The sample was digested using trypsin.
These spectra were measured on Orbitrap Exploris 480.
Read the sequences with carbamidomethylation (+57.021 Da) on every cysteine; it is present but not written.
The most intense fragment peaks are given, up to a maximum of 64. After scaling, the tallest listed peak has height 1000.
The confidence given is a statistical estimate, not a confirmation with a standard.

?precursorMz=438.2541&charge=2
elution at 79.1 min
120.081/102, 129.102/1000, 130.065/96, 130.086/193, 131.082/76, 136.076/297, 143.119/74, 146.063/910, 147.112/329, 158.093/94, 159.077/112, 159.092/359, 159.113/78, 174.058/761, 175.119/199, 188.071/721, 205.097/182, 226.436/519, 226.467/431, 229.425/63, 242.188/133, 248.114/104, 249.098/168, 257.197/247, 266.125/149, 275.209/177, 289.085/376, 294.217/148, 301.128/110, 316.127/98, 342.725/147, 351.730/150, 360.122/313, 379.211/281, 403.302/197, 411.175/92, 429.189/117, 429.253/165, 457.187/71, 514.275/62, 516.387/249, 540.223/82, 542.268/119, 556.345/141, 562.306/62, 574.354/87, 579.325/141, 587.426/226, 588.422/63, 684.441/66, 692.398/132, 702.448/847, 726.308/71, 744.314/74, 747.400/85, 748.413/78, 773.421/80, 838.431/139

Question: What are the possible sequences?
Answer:
  [Acetyl]-MDAIKKK 99%

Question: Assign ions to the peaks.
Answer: y1-H2O = 129.102 | y1-NH3 = 130.086 | a1 = 146.063 | y1 = 147.112 | b1 = 174.058 | internal IK = 242.188 | y2-H2O = 257.197 | y2 = 275.209 | b2 = 289.085 | y5++ = 294.217 | y6-H2O++ = 342.725 | y6++ = 351.730 | b3 = 360.122 | y3 = 403.302 | precursor-H2O++ = 429.253 | y4 = 516.387 | y5 = 587.426 | y6-H2O = 684.441 | y6 = 702.448